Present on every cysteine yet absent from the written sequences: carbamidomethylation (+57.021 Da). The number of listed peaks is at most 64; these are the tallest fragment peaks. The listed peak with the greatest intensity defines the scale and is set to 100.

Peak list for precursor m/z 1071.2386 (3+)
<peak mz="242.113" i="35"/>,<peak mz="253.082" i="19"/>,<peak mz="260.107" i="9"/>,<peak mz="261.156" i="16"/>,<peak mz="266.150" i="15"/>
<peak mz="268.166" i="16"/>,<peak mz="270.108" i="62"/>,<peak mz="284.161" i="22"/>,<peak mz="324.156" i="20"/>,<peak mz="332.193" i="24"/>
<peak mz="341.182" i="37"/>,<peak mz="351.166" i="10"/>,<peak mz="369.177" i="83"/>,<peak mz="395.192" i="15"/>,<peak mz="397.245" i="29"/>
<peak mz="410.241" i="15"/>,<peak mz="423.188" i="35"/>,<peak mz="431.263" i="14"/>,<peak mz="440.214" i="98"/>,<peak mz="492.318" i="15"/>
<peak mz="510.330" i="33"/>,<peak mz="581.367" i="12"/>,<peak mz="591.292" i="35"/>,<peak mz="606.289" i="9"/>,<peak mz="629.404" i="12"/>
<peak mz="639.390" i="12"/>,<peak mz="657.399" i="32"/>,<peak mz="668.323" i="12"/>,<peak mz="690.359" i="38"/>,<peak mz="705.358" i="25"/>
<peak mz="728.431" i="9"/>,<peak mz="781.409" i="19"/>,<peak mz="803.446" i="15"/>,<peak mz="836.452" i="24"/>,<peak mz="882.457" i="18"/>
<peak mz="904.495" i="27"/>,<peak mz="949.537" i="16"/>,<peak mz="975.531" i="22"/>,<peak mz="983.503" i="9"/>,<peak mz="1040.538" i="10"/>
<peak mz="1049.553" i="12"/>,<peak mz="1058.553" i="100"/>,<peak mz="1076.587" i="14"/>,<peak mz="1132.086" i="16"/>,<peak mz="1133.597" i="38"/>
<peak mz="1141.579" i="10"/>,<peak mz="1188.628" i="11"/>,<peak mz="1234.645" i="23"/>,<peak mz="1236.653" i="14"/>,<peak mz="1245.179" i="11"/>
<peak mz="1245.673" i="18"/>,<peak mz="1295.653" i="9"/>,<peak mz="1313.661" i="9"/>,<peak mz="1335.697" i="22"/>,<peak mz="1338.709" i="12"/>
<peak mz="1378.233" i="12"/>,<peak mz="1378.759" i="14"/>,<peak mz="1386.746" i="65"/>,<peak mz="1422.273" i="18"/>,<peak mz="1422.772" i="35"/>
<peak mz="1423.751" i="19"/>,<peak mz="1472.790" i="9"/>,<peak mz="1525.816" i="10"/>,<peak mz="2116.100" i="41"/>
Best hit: GDPVAPSVLLFPPSKEELTTGTATIVCVANK
Reliability: 99%
Modifications: only the fixed ones | Precursor mass error: +2.9 ppm | Share of listed intensity explained: 82% | Bonds covered: 20 of 30 | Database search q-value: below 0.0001 | Neutral mass: 3210.694 Da | Stretches of unproven order: G1-P3, P6-V8, P12-E17, N30-K31
Fragment annotation:
261.16  y2
332.19  y3
431.26  y4
591.29  y5
690.36  y6
803.45  y7
904.50  y8
975.53  y9
1076.59  y10
1133.60  y11
1234.65  y12
1335.70  y13
2116.10  y20
1058.55  y20^2
1132.09  y21^2
1188.63  y22^2
1245.18  y23^2
1386.75  y26^2
1422.27  y27^2
270.11  b3
369.18  b4
440.21  b5
836.45  b9
949.54  b10
882.46  b17^2
1049.55  y20-H2O^2
1236.65  y23-NH3^2
1378.23  y26-NH3^2
351.17  b4-H2O
606.29  b7-H2O
705.36  b8-H2O
242.11  a3
341.18  a4
260.11  internal-VC
266.15  internal-PSV-H2O
268.17  internal-PVA
284.16  internal-PSV
397.25  internal-PSVL
410.24  internal-PPSK
510.33  internal-PSVLL
657.40  internal-PSVLLF
668.32  internal-PPSKEE
1245.67  y23^2+i
1422.77  y27^2+i

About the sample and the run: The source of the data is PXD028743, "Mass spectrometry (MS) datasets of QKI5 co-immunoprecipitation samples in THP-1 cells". The sample was prepared from Homo sapiens. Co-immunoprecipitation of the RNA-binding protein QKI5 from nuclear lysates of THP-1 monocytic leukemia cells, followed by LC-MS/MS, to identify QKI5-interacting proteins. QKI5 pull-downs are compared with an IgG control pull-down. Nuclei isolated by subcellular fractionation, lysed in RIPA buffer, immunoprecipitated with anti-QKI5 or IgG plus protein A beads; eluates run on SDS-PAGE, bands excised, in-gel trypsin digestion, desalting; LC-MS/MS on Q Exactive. Conditions of this sample: strain: THP-1; material: nuclear lysate; treatment: anti-QKI5 immunoprecipitation. Enzyme used for proteolysis: trypsin. Fragmentation: HCD; instrument: Q Exactive.